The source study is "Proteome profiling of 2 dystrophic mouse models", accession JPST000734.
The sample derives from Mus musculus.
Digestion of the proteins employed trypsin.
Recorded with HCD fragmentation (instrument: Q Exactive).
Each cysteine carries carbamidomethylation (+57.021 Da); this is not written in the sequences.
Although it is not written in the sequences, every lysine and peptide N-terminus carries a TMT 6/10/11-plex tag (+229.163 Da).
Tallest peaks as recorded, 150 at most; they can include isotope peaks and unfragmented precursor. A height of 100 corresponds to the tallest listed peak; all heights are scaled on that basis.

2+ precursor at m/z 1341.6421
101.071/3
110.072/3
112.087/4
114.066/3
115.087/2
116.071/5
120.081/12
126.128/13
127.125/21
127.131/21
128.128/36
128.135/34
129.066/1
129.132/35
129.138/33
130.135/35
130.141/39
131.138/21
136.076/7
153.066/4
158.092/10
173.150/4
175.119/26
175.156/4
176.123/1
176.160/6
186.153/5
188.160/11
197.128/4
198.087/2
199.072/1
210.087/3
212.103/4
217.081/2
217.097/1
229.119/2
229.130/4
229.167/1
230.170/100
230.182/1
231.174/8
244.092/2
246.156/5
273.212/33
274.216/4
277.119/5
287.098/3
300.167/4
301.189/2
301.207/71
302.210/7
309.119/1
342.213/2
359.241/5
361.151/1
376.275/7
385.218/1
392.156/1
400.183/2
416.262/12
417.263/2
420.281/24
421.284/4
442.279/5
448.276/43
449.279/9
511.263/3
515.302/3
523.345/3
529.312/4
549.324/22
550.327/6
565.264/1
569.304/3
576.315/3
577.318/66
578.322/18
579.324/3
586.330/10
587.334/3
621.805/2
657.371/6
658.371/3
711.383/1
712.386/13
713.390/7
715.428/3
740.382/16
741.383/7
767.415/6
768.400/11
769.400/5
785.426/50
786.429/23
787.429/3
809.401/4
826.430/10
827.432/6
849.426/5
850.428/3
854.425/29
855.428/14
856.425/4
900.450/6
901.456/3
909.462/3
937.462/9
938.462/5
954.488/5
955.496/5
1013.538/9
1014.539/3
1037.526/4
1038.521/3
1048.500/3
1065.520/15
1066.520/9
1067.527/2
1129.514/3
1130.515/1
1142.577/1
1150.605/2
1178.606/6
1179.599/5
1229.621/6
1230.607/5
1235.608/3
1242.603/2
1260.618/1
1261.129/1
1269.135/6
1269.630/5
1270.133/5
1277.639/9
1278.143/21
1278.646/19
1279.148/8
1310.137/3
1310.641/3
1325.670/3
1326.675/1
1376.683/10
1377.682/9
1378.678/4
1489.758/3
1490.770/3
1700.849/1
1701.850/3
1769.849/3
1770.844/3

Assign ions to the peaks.
175.119  y1 +R
246.156  y2 +A
359.241  y3 +L
849.426  y8
301.207  b1 +A
448.276  b2 +F
577.318  b3 +E
740.382  b4 +Y
854.425  b5 +N
1129.514  b7 +M[Oxidation]Q
1242.603  b8 +I
158.092  y1-NH3
229.130  y2-NH3
342.213  y3-NH3
442.279  y4-CH4SO
529.312  y5-CH4SO
586.330  y6-CH4SO
657.371  y7-CH4SO
785.426  y8-CH4SO
900.450  y9-CH4SO
1013.538  y10-CH4SO
1142.577  y11-CH4SO
1229.621  y12-CH4SO
1376.683  y13-CH4SO
1489.758  y14-CH4SO
937.462  b6-CH4SO
1065.520  b7-CH4SO
1178.606  b8-CH4SO
1325.670  b9-CH4SO
1769.849  b13-CH4SO
273.212  a1
420.281  a2
549.324  a3
712.386  a4
826.430  a5
129.066  int AG
199.072  int SE-H2O
217.081  int SE
229.119  int LD
244.092  int DQ
277.119  int FE
101.071  imm Q
112.087  imm R-NH3
120.081  imm F
136.076  imm Y
230.170  whole tag
126.128  tag reporter
127.125  tag reporter
127.131  tag reporter
128.128  tag reporter
128.135  tag reporter
129.132  tag reporter
129.138  tag reporter
130.135  tag reporter
130.141  tag reporter
131.138  tag reporter
176.123  y1 M+1
231.174  whole tag M+1
274.216  a1 M+1
302.210  b1 M+1
421.284  a2 M+1
449.279  b2 M+1
550.327  a3 M+1
578.322  b3 M+1
579.324  b3 M+2
587.334  y6-CH4SO M+1
658.371  y7-CH4SO M+1
713.390  a4 M+1
741.383  b4 M+1
786.429  y8-CH4SO M+1
787.429  y8-CH4SO M+2
827.432  a5 M+1
850.428  y8 M+1
855.428  b5 M+1
856.425  b5 M+2
901.456  y9-CH4SO M+1
938.462  b6-CH4SO M+1
1014.539  y10-CH4SO M+1
1066.520  b7-CH4SO M+1
1067.527  b7-CH4SO M+2
1130.515  b7 M+1
1326.675  b9-CH4SO M+1
1377.682  y13-CH4SO M+1
1378.678  y13-CH4SO M+2
1490.770  y14-CH4SO M+1
1770.844  b13-CH4SO M+1

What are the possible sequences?
AFEYNM[Oxidation]QIFSELDQAGSM[Oxidation]LAR
How sure: very strong, 99%
Other possibilities: none found

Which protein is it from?
Heme oxygenase 2 (Hmox2, O70252), residues 225 to 245.

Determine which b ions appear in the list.
b1, b2, b3, b4, b5, b7 and b8.